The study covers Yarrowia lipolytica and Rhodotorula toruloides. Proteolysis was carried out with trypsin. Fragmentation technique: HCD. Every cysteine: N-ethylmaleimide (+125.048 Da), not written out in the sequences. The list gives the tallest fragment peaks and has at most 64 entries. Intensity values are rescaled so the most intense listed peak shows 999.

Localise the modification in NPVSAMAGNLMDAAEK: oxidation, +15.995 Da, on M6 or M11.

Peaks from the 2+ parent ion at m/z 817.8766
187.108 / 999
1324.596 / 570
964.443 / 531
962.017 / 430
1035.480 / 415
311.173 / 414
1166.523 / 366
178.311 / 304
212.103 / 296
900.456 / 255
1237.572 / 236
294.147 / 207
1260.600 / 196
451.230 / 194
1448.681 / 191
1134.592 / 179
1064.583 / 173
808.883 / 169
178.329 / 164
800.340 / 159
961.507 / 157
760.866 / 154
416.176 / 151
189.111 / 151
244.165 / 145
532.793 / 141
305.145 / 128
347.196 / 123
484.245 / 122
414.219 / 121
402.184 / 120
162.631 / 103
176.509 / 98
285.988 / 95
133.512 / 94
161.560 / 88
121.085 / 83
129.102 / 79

The modification is placed on M11, which gives NPVSAMAGNLM[+15.9949]DAAEK. Agreement with y9+ at 964.443 and y10+ at 1035.480 is found for M11 but not for M6.

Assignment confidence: 99%
Peak annotations: [(129.102, "y1-H2O+"), (187.108, "internal-VS"), (212.103, "b2+"), (294.147, "b3-NH3+"), (311.173, "b3+"), (347.196, "y3+"), (451.230, "b5-H2O+"), (760.866, "y15++"), (808.883, "precursor-H2O++"), (964.443, "y9+"), (1035.480, "y10+"), (1166.523, "y11+"), (1237.572, "y12+"), (1260.600, "y13-CH4SO+"), (1324.596, "y13+")]